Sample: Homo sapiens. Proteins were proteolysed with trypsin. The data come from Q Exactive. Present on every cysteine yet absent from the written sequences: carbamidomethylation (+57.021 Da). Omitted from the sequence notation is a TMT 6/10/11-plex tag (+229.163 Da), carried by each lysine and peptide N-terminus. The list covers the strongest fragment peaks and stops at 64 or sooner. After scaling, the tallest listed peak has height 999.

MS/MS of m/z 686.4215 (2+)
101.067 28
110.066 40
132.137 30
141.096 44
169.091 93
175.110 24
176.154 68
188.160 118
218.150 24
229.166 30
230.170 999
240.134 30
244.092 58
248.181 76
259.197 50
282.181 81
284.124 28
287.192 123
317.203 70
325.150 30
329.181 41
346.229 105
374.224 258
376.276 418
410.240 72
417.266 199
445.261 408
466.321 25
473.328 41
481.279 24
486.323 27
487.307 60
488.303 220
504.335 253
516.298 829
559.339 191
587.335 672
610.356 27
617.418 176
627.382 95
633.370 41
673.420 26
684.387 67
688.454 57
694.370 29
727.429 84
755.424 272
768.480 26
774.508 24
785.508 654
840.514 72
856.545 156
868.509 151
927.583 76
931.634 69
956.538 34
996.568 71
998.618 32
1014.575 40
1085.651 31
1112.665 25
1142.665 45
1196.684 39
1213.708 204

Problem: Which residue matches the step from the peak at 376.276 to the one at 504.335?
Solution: The residue matching the gap of 128.059 is glutamine (Q), residue mass 128.059.

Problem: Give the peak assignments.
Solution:
m/z 230.170: tag ion
m/z 240.134: int. AAP
m/z 259.197: a1
m/z 282.181: int. PAL
m/z 287.192: b1
m/z 346.229: a2
m/z 374.224: b2
m/z 376.276: y1
m/z 410.240: int. PALQ
m/z 417.266: a3
m/z 445.261: b3
m/z 486.323: y2-H2O
m/z 487.307: y2-NH3
m/z 488.303: a4
m/z 504.335: y2
m/z 516.298: b4
m/z 559.339: a5
m/z 587.335: b5
m/z 617.418: y3
m/z 684.387: b6
m/z 688.454: y4
m/z 727.429: a7
m/z 755.424: b7
m/z 768.480: y5-NH3
m/z 785.508: y5
m/z 840.514: a8
m/z 856.545: y6
m/z 868.509: b8
m/z 927.583: y7
m/z 996.568: b9
m/z 998.618: y8
m/z 1085.651: y9

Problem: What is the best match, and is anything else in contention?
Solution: GSAAAPALQK - very high

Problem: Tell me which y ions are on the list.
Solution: y1, y2, y3, y4, y5, y6, y7, y8 and y9.

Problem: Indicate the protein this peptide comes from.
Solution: Tryptophan--tRNA ligase, mitochondrial (WARS2, Q9UGM6), residues 22 to 31.

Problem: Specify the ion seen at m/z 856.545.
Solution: The signal at m/z 856.545 corresponds to y6, namely the last 6 residues (APALQK), charge 1+.